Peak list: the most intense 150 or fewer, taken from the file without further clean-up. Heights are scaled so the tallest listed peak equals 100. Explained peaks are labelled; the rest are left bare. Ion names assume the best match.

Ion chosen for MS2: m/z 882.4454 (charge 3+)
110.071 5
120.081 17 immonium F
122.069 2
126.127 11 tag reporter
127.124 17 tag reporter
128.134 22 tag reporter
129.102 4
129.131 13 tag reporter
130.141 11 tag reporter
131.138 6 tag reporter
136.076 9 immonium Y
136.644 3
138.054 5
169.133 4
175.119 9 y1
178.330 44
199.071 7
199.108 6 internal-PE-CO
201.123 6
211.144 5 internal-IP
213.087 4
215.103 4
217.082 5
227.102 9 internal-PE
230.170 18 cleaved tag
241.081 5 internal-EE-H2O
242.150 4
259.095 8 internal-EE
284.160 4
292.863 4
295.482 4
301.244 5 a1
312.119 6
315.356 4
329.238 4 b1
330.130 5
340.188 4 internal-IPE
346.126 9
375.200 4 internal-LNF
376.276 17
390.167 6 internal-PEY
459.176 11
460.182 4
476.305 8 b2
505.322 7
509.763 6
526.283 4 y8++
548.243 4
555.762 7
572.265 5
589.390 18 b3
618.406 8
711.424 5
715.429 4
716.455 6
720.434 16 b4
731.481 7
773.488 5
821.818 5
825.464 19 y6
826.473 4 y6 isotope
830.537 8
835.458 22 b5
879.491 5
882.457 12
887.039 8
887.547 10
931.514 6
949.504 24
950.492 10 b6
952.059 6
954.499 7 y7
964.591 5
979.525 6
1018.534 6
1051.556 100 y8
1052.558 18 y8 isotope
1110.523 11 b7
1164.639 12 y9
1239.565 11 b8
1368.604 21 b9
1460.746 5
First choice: [+229.1629]-VFIMDN[+0.9840]C[+57.0215]EELIPEYLNFIR (99%)
Modifications: a TMT 6/10/11-plex tag on the N-terminus, deamidation on N6 and carbamidomethylation on C7
Formula: C118[13C]4H186N25[15N]O35S2
Theoretical neutral mass: 2644.3120 Da
Bond coverage: 14 of 18
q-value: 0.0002
Source protein: Heat shock protein HSP 90-alpha (HSP90AA1, P07900)
Position in protein: 368-386
Protein's organism: Homo sapiens
Observed mass: 2644.314 Da

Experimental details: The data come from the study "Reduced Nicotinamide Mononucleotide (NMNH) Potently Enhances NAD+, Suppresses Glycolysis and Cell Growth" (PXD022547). The biological source of the sample is Homo sapiens. The sample: material: cultured cells. The digestion used trypsin. MS instrument: Orbitrap Fusion Lumos | fragmentation: HCD.